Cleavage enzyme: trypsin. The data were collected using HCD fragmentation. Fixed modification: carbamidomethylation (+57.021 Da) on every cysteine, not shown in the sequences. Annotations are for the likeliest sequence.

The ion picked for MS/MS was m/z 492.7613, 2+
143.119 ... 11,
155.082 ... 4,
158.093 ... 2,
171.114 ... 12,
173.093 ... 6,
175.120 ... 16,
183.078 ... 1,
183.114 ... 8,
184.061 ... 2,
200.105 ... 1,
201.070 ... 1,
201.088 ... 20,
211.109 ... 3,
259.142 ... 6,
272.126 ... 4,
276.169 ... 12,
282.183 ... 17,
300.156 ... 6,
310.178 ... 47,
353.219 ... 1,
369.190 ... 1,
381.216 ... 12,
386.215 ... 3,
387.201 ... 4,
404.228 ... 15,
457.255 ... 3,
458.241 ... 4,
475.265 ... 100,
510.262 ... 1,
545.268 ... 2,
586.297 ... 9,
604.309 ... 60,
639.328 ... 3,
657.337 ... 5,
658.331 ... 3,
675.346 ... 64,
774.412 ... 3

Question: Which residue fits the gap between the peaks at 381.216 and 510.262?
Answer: The residue mass of glutamate (E) is 129.043, which matches the gap of 129.046.

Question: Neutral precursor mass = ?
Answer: 983.508 Da, the result of (m/z minus 1.00728) times 2.

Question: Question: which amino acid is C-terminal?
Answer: Arginine [R].

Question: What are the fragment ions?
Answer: 143.119 is int VA-CO | 158.093 is y1-NH3 | 171.114 is int VA | 173.093 is int AE-CO | 175.120 is y1 | 183.078 is int AE-H2O | 183.114 is a2 | 200.105 is int AQ | 201.088 is int AE | 211.109 is b2 | 259.142 is y2-NH3 | 272.126 is int AEA | 276.169 is y2 | 282.183 is a3 | 300.156 is int VAE | 310.178 is b3 | 353.219 is a4 | 381.216 is b4 | 386.215 is y3-H2O | 387.201 is y3-NH3 | 404.228 is y3 | 457.255 is y4-H2O | 458.241 is y4-NH3 | 475.265 is y4 | 510.262 is b5 | 586.297 is y5-H2O | 604.309 is y5 | 657.337 is y6-H2O | 675.346 is y6 | 774.412 is y7

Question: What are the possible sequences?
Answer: [-17.0265]-QVVAEAQTR, confident, 99%

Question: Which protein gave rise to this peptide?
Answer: Leucine-rich repeat-containing protein 45 (LRRC45, Q96CN5), residues 528 to 536.

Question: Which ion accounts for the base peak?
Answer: m/z 475.265 corresponds to y4, i.e. the last 4 residues (AQTR), charge 1+.

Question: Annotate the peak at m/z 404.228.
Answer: The peak at m/z 404.228 comes from y3, that is, the last 3 residues (QTR), charge 1+.

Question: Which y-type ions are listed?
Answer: y1, y2, y3, y4, y5, y6 and y7.